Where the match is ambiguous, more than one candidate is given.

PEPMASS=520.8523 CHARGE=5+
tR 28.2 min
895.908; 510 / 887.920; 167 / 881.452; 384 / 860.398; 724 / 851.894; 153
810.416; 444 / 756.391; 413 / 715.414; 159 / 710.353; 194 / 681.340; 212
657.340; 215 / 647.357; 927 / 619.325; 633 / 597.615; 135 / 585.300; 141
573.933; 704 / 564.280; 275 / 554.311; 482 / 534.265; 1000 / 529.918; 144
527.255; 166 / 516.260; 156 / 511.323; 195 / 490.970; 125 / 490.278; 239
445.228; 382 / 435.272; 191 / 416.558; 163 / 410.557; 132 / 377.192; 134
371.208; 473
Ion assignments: 371.208 [y3], 377.192 [b3], 490.278 [b4], 516.260 [y4-H2O], 527.255 [y9^2], 529.918 [y14^3], 534.265 [y4], 564.280 [b9^2], 573.933 [b15^3], 597.615 [b16^3], 619.325 [b5], 647.357 [y5], 681.340 [b11^2], 756.391 [b6], 810.416 [y6], 851.894 [b15-NH3^2], 860.398 [b15^2], 881.452 [y7], 895.908 [b16^2]
Putative IDs:
#1 RYGLEHKENFSGEGDAYIYHSK | high
Formula: C116H166N32O37
Calculated monoisotopic mass: 2599.2092 Da
Error: +6.1 ppm
Share of listed intensity explained: 75%
Bond coverage: 13 of 21
Organism: Arabidopsis thaliana

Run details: The sample is from Arabidopsis thaliana. Proteins were subjected to digestion with trypsin. Measured on Q Exactive.